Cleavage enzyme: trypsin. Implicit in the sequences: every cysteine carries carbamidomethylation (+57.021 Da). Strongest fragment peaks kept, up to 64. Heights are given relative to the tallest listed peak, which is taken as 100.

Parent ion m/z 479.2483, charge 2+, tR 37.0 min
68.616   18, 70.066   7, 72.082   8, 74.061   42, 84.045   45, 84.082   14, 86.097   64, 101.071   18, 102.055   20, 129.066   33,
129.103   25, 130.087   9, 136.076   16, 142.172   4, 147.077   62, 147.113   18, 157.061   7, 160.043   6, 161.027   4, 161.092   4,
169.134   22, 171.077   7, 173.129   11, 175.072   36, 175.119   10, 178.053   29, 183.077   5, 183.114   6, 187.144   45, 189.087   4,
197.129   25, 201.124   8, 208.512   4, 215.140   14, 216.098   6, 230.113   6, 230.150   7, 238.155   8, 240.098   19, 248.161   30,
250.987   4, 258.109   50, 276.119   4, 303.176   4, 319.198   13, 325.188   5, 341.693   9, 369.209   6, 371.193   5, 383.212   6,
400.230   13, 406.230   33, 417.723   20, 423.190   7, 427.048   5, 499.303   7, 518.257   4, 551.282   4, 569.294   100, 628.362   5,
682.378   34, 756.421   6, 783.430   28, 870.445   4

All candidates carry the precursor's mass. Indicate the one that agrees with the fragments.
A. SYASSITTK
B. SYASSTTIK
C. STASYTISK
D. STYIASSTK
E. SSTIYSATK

Answer: E (SSTIYSATK).

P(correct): 99%
Fragment assignments:
- y1, 147.113
- y2, 248.161
- y3, 319.198
- y4, 406.230
- y5, 569.294
- y6, 682.378
- y6^2+, 341.693
- y7, 783.430
- b2, 175.072
- b3, 276.119
- y1-H2O, 129.103
- y1-NH3, 130.087
- y2-H2O, 230.150
- y5-H2O, 551.282
- y7-H2O^2+, 383.212
- b2-H2O, 157.061
- b3-H2O, 258.109
- b4-H2O, 371.193
- a2, 147.077
- internal ST-CO, 161.092
- internal ST-H2O, 171.077
- internal TI-CO, 187.144
- internal ST, 189.087
- internal TI-H2O, 197.129
- internal TI, 215.140
- internal YSAT, 423.190
- imm T, 74.061
- imm K-NH3, 84.082
- imm L/I, 86.097
- imm Y, 136.076